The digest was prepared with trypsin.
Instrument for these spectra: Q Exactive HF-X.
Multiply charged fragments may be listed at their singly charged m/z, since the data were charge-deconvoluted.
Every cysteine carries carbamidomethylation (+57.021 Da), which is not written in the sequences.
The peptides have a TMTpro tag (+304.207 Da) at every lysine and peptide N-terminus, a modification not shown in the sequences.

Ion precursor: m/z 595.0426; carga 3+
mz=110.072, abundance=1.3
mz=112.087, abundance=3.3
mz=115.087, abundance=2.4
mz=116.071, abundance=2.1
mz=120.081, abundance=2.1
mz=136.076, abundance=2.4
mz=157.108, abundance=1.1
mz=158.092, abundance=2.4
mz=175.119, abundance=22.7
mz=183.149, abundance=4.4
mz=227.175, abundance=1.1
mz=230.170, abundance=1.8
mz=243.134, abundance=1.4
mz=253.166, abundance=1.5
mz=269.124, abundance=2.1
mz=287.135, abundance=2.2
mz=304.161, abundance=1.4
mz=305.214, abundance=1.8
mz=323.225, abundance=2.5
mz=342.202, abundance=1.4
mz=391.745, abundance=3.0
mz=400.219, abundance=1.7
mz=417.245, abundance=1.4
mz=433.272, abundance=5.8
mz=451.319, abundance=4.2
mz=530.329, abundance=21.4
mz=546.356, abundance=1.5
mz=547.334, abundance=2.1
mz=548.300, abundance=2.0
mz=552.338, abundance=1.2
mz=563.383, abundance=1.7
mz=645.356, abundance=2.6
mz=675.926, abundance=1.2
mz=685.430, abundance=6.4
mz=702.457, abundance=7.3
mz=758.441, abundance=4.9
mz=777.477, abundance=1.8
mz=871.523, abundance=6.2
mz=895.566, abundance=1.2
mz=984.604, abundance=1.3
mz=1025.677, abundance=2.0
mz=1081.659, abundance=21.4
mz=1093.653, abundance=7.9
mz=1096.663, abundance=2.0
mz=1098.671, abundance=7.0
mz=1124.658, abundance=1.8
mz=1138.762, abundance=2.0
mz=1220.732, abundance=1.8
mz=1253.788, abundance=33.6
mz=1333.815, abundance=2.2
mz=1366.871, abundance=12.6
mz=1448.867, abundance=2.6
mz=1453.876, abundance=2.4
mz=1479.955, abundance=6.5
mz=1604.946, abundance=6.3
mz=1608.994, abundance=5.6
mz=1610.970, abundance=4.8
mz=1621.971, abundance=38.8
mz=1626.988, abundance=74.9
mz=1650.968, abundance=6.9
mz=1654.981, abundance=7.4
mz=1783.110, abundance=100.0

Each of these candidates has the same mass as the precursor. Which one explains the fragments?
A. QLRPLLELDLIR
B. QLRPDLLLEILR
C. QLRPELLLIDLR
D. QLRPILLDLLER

Final answer: D, QLRPILLDLLER. b and y ions with a match: 11 for A, 10 for B, 8 for C and 19 for D.

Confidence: 0.99
Interpreted peaks:
- 112.087: immonium R-NH3
- 157.108: y1-H2O
- 158.092: y1-NH3
- 175.119: y1
- 287.135: y2-NH3
- 304.161: y2
- 305.214: cleaved tag
- 342.202: internal LLD
- 391.745: b4-NH3 2+
- 400.219: y3-NH3
- 417.245: y3
- 433.272: b1
- 530.329: y4
- 546.356: b2
- 552.338: internal PILLD
- 645.356: y5
- 675.926: y11 2+
- 685.430: b3-NH3
- 702.457: b3
- 758.441: y6
- 871.523: y7
- 895.566: b5-NH3
- 984.604: y8
- 1025.677: b6
- 1081.659: y9
- 1138.762: b7
- 1220.732: y10-NH3
- 1253.788: b8
- 1333.815: y11-NH3
- 1366.871: b9
- 1479.955: b10
- 1608.994: b11
- 1783.110: precursor